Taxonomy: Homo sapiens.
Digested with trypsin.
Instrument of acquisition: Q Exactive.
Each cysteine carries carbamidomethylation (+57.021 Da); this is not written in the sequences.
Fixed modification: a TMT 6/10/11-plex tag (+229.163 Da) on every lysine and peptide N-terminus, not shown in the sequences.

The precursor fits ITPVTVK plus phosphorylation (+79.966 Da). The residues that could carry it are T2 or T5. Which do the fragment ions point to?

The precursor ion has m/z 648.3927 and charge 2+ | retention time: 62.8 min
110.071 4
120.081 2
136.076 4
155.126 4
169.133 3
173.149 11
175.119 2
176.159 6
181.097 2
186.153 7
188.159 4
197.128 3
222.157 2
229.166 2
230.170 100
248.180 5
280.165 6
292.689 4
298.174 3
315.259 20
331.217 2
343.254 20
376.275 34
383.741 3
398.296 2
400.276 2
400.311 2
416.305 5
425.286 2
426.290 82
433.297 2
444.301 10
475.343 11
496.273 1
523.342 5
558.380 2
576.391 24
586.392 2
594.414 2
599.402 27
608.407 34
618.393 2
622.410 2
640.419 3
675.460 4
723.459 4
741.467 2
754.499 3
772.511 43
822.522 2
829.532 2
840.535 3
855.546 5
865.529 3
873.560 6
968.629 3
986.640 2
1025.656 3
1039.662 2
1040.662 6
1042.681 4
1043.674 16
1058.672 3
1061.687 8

Localization to T2 is in line with y3 at 576.391, y4 at 675.460 and y5 at 772.511; localization to T5 is not. The site is T2: IT[Phospho]PVTVK.

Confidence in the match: near certain
Fragment matches: 376.275 is y1 | 475.343 is y2 | 576.391 is y3 | 675.460 is y4 | 772.511 is y5 | 343.254 is b1 | 558.380 is y3-H2O | 754.499 is y5-H2O | 855.546 is y6-H3PO4 | 426.290 is b2-H3PO4 | 523.342 is b3-H3PO4 | 622.410 is b4-H3PO4 | 723.459 is b5-H3PO4 | 822.522 is b6-H3PO4 | 315.259 is a1 | 496.273 is a2 | 599.402 is prec-H3PO4^2 | 169.133 is internal PV-CO | 197.128 is internal PV | 280.165 is internal PVT-H2O | 298.174 is internal PVT | 230.170 is intact tag